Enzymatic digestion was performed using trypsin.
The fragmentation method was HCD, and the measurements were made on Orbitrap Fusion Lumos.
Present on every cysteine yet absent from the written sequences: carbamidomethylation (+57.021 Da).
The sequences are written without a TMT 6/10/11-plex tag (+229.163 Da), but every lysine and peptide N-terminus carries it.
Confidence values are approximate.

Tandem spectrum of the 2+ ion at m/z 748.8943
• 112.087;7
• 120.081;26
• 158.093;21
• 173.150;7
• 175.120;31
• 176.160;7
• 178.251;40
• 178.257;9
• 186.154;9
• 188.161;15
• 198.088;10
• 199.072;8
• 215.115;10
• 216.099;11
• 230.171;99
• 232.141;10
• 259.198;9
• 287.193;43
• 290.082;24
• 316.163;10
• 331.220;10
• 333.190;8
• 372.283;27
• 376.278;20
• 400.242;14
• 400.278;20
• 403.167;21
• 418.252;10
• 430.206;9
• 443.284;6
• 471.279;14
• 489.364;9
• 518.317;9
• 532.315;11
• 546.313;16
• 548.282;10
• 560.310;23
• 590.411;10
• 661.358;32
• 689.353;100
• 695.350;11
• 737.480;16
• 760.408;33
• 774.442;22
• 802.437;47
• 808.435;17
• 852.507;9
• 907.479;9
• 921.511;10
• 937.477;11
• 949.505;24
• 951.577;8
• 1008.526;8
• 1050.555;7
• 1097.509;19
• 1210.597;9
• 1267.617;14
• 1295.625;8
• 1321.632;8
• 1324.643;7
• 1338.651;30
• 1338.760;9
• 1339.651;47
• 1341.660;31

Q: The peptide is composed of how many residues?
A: Number of residues: 11.

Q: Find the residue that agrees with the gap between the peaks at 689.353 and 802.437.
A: Between the peaks lies a gap of 113.084, matching leucine or isoleucine (L/I), for which the residue mass is 113.084.

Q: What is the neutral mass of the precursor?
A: 1495.774 Da, which is the difference m/z − 1.00728 multiplied by 2.

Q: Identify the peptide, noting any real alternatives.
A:
#1 GICEIFTNTGR, 99%

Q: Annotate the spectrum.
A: 175.120 y1 +R, 232.141 y2 +G, 333.190 y3 +T, 548.282 y5 +TN, 695.350 y6 +F, 808.435 y7 +I, 937.477 y8 +E, 1097.509 y9 +C, 1210.597 y10 +I, 287.193 b1 +G, 400.278 b2 +I, 560.310 b3 +C, 689.353 b4 +E, 802.437 b5 +I, 949.505 b6 +F, 1050.555 b7 +T, 158.093 y1-NH3, 215.115 y2-NH3, 316.163 y3-NH3, 430.206 y4-NH3, 259.198 a1, 372.283 a2, 532.315 a3, 661.358 a4, 774.442 a5, 921.511 a6, 198.088 int TN-H2O, 216.099 int TN, 290.082 int CE, 403.167 int ICE, 112.087 immonium R-NH3, 120.081 immonium F, 230.171 tag ion
Probable co-eluting peptide: TSQVDFTLK, 2+, precursor 748.94. Ions: 376.278 y1, 418.252 b2, 489.364 y2, 546.313 b3, 590.411 y3, 737.480 y4, 760.408 b5, 852.507 y5, 907.479 b6, 951.577 y6, 1008.526 b7